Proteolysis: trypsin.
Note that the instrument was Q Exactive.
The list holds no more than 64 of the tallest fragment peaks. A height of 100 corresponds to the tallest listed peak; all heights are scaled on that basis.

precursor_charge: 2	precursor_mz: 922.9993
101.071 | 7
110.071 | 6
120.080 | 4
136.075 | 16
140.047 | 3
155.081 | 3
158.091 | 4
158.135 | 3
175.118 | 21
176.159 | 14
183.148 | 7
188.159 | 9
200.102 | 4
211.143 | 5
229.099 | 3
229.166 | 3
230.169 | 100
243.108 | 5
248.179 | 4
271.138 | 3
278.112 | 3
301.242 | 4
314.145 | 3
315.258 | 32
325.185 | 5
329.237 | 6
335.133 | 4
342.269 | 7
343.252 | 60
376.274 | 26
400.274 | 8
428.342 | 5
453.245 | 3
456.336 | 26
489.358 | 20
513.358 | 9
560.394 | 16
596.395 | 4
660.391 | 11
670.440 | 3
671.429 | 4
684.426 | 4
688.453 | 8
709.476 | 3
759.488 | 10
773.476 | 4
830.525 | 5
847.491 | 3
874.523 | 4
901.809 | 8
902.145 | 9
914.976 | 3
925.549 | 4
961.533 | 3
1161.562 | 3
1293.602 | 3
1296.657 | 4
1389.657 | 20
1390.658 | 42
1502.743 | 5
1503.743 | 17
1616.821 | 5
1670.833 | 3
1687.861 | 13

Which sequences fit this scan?
1. [TMT6plex]-ILPMYNYGNYIVR - 0.99

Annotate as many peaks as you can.
136.075 -> imm(Y); 158.091 -> y1-NH3; 175.118 -> y1; 230.169 -> intact tag; 315.258 -> a1; 335.133 -> int NYG; 343.252 -> b1; 428.342 -> a2; 456.336 -> b2; 684.426 -> b4; 847.491 -> b5; 961.533 -> b6; 1161.562 -> y9; 1389.657 -> y11; 1502.743 -> y12

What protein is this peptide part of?
Electron transfer flavoprotein-ubiquinone oxidoreductase (NEMVEDRAFT_v1g228390, A7RNA5), residues 152 to 164.

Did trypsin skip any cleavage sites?
None present.

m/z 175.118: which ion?
At m/z 175.118 the ion is y1, which denotes the last residue (R), charge 1+.